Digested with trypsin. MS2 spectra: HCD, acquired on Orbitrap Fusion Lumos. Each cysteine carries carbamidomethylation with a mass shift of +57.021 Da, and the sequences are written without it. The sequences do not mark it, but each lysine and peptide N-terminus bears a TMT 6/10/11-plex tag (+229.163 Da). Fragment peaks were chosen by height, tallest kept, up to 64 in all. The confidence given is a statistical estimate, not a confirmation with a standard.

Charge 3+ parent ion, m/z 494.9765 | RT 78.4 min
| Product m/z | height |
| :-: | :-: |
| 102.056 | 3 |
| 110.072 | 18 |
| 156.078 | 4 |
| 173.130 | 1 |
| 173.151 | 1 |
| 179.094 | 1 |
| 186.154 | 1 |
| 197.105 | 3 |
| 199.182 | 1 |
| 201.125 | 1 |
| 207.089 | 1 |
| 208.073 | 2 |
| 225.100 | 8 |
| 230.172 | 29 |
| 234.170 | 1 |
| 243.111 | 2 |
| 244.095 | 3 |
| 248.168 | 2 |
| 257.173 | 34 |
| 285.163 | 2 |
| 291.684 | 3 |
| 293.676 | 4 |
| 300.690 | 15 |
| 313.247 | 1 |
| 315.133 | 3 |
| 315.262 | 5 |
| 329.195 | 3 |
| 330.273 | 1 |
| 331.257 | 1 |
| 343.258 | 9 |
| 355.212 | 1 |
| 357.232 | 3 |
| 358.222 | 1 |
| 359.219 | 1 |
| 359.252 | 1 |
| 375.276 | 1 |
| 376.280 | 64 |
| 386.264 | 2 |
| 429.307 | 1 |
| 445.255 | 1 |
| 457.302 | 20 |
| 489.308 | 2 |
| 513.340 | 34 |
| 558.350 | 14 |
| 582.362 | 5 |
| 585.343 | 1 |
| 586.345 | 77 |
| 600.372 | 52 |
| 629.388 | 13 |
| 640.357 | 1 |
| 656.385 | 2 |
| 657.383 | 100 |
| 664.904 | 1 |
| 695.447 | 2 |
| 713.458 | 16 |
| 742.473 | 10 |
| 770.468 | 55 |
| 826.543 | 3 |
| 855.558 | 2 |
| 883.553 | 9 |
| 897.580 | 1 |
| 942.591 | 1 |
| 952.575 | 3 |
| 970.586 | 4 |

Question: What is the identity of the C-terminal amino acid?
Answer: Lysine (K).

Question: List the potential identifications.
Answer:
1. INEALLSHK | almost certain

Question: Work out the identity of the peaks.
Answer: 376.28 y1 +K, 513.34 y2 +H, 257.17 y2^2, 600.37 y3 +S, 300.69 y3^2, 713.46 y4 +L, 357.23 y4^2, 826.54 y5 +L, 897.58 y6 +A, 343.26 b1 +I, 457.30 b2 +N, 586.35 b3 +E, 657.38 b4 +A, 770.47 b5 +L, 883.55 b6 +L, 970.59 b7 +S, 359.25 y1-NH3, 582.36 y3-H2O, 291.68 y3-H2O^2, 695.45 y4-H2O, 640.36 b4-NH3, 952.58 b7-H2O, 315.26 a1, 429.31 a2, 558.35 a3, 629.39 a4, 742.47 a5, 855.56 a6, 942.59 a7, 173.13 int(LS-CO), 197.11 int(SH-CO), 201.13 int(LS), 207.09 int(SH-H2O), 225.10 int(SH), 244.10 int(NE), 315.13 int(NEA), 102.06 immonium E, 110.07 immonium H, 230.17 whole tag